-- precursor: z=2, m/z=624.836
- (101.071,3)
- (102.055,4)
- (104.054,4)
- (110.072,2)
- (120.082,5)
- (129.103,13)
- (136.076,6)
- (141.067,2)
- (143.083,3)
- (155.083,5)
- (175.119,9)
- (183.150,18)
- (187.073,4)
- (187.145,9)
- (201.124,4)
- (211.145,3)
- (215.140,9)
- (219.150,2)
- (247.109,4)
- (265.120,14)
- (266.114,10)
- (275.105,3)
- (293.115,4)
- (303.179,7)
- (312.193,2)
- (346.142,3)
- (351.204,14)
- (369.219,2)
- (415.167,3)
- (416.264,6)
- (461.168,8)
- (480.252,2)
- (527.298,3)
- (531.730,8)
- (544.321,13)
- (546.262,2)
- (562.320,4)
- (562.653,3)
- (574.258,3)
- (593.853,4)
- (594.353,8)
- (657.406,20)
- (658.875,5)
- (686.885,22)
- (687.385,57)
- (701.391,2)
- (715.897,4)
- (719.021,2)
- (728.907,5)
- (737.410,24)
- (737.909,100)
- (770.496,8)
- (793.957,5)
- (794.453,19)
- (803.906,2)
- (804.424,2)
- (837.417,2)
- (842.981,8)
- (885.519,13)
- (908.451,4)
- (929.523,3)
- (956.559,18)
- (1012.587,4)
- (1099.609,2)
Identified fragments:
mz,ion
175.119,y1
303.179,y3
416.264,y4
544.321,y5
657.406,y6
770.496,y7
885.519,y8
956.559,y9
293.115,b2
527.298,y5-17
275.105,b2-18
346.142,b3-18
461.168,b4-18
574.258,b5-18
102.055,a1
265.120,a2
101.071,immonium Q
136.076,immonium Y
Top hit: EYADILQIGAR
Match probability: 0.99
Molecular formula: C55H89N15O18; Calculated mass: 1247.6510 Da; Intensity explained: 25%; Cleavages seen: 8 of 10; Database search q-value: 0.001; Stretches of unproven order: E1-Y2, G9-A10

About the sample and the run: Taxonomy: Desulfofundulus sp. TPOSR. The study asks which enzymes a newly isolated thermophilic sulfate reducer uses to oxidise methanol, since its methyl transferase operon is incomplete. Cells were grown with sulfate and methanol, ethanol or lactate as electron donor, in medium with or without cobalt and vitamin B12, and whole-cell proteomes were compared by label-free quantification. Sample conditions: strain: TPOSR (DSM 110707); genome: GCF_011393055.1; material: cells; treatment: lactate (20 mM) as electron donor; time: mid-exponential phase. Protein digestion was performed with trypsin. The peptide ions were fragmented by HCD; the mass spectrometer was Orbitrap Exploris 480.